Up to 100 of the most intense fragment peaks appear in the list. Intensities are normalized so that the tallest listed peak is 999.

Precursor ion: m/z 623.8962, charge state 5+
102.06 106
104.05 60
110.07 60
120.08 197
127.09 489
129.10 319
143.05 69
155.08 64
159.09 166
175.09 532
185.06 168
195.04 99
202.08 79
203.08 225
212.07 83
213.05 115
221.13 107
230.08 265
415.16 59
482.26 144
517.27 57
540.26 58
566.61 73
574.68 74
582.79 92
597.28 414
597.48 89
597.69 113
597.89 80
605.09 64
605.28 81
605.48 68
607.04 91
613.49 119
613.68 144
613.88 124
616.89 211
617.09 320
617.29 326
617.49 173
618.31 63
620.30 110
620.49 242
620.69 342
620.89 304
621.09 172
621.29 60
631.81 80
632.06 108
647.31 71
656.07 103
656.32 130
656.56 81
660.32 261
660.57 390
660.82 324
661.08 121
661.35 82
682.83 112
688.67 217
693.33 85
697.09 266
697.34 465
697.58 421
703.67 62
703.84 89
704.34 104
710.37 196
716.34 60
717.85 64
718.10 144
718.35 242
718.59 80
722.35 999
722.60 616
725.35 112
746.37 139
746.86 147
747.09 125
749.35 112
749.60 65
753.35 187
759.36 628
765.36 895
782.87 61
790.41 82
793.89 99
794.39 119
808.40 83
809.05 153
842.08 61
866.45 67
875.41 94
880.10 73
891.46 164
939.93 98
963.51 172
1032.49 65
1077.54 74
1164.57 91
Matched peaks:
540.26: y_4
597.28: y_5
710.37: y_6
866.45: y_8
963.51: y_9
482.26: y_9^2
793.89: y_14^2
703.67: y_18^3
746.37: y_19^3
808.40: y_20^3
842.08: y_21^3
880.10: y_22^3
230.08: b_2
212.07: b_2-18
213.05: b_2-17
202.08: a_2
620.30: parent-18^5
620.49: parent-17^5
102.06: imm(E)
104.05: imm(M)
110.07: imm(H)
120.08: imm(F)
159.09: imm(W)
620.69: parent-17^5 isotope
620.89: parent-17^5 2nd isotope
621.09: parent-17^5 3rd isotope
794.39: y_14^2 isotope
ID: DNTFNTWKEQHQHDENKPGVIGSMFR (99%)
Mods: none
Chemical formula: C135H199N41O43S
Bonds covered: 12 of 25
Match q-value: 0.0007
Precursor neutral mass: 3114.445 Da
Apparently also in the isolation window: AMETGKEGQEAAESWTEWAKEK (4+), giving b_2 203.08, y_6 790.41, y_7 891.46, y_8 1077.54, y_9 1164.57

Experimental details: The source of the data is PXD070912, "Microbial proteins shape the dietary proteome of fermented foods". Recorded for this sample: material: tempeh; extract: SDS lysate, S-Trap tryptic peptides. Digest: trypsin. Fragmentation: HCD; instrument: Orbitrap Exploris 480.